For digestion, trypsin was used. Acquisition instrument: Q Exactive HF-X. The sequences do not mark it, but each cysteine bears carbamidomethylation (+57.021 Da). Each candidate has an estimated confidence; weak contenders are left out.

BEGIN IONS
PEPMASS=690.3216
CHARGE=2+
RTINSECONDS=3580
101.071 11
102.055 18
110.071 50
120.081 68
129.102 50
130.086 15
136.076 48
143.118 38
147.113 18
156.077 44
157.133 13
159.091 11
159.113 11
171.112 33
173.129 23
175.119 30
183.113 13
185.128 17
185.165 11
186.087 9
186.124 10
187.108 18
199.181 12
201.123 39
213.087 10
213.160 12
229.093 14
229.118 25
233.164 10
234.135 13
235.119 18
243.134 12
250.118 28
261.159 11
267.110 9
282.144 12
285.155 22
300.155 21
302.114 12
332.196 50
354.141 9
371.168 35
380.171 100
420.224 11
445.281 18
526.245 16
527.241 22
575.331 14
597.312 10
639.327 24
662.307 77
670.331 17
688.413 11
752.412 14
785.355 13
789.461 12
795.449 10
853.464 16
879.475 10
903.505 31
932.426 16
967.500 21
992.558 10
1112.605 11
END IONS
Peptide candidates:
#1 VANYFDWISQH	near certain
Elemental formula: C65H86N16O18 | Calculated mass: 1378.6306 Da | Share of listed intensity explained: 30% | Cleavages seen: 7 of 10 | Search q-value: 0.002 | Termini: one end was not made by the enzyme | Stretches of unproven order: V1-A2, W7-I8, S9-Q10
Assigned peaks:
156.077	y1+
371.168	y3+
670.331	y5+
785.355	y6+
932.426	y7+
171.112	b2+
285.155	b3+
267.110	y2-NH3+
354.141	y3-NH3+
143.118	a2+
101.071	Imm-Q
110.071	Imm-H
120.081	Imm-F
136.076	Imm-Y
159.091	Imm-W